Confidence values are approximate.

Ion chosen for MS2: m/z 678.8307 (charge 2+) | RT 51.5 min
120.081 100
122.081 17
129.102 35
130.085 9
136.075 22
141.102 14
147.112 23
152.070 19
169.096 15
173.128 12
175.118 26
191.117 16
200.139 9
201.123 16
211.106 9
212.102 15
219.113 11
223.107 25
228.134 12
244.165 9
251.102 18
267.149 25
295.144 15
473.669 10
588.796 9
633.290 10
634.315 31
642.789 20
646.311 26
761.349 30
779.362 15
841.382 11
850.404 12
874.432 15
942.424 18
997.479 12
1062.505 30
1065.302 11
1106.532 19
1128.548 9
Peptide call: FFSTIQDQQSR
Est. probability: 0.99
Formula: C59H89N17O20
Calculated monoisotopic mass: 1355.6470 Da
Mass error: -0.1 ppm
Bonds covered: 5 of 10
Neutral mass: 1355.647 Da
Stretches of unproven order: S3-T4, D7-S10
Peaks accounted for: 120.08 = Imm-F; 175.12 = y1; 267.15 = a2; 295.14 = b2; 633.29 = y5; 761.35 = y6; 874.43 = y7; 1062.51 = y9

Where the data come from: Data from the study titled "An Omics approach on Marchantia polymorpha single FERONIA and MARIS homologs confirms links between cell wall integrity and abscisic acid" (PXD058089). Sample origin: Marchantia polymorpha. Peptides were produced with trypsin as the protease. Peptides were fragmented with HCD and the spectra were recorded on Q Exactive Plus.